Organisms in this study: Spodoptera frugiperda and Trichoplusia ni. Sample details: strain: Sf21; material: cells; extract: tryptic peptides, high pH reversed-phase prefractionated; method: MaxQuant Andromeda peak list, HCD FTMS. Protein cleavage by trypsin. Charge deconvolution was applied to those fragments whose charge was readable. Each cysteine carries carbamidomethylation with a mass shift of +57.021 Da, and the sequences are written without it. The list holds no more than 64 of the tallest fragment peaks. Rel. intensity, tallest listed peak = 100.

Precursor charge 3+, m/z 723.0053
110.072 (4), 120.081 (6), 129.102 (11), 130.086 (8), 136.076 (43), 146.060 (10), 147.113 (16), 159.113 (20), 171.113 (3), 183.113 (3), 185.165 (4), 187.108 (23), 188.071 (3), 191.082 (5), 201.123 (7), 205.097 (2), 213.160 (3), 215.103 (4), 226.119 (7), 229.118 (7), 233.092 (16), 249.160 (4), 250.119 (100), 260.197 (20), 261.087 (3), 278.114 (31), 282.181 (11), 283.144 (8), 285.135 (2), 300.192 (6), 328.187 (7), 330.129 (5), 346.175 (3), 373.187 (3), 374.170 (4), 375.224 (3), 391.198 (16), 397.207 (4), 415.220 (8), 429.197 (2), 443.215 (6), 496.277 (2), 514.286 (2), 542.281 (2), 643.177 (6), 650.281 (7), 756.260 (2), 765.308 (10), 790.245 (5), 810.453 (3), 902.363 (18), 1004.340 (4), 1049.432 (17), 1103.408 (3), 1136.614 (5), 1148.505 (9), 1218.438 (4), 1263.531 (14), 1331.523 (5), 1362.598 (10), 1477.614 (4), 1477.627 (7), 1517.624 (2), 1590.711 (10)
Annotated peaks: 147.113 -> y1 +K; 260.197 -> y2 +L; 375.224 -> y3 +D; 650.281 -> y5 +CD; 765.308 -> y6 +D; 902.363 -> y7 +H; 1049.432 -> y8 +F; 1148.505 -> y9 +V; 1263.531 -> y10 +D; 1362.598 -> y11 +V; 1477.627 -> y12 +D; 1590.711 -> y13 +L; 278.114 -> b2 +NY; 391.198 -> b3 +I; 129.102 -> y1-H2O; 130.086 -> y1-NH3; 261.087 -> b2-NH3; 373.187 -> b3-H2O; 374.170 -> b3-NH3; 250.119 -> a2; 159.113 -> internal SV-CO; 183.113 -> internal IS-H2O; 185.165 -> internal VL-CO; 187.108 -> internal SV; 201.123 -> internal IS; 213.160 -> internal VL; 215.103 -> internal DV; 229.118 -> internal LD; 282.181 -> internal ISV-H2O; 285.135 -> internal FH; 300.192 -> internal ISV; 328.187 -> internal VLD; 330.129 -> internal DVD; 415.220 -> internal SVLD; 429.197 -> internal DVDV; 443.215 -> internal LDVD; 110.072 -> imm. H; 120.081 -> imm. F; 136.076 -> imm. Y
Top hit: NYISVLDVDVFHDCDDLK (99%)
Molecular formula: C95H143N23O33S; Theoretical neutral mass: 2165.9939 Da; Precursor mass error: +0.1 ppm; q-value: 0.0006; Precursor neutral mass: 2165.994 Da; Residues whose order the peaks leave open: N1-Y2, S4-V5, C14-D15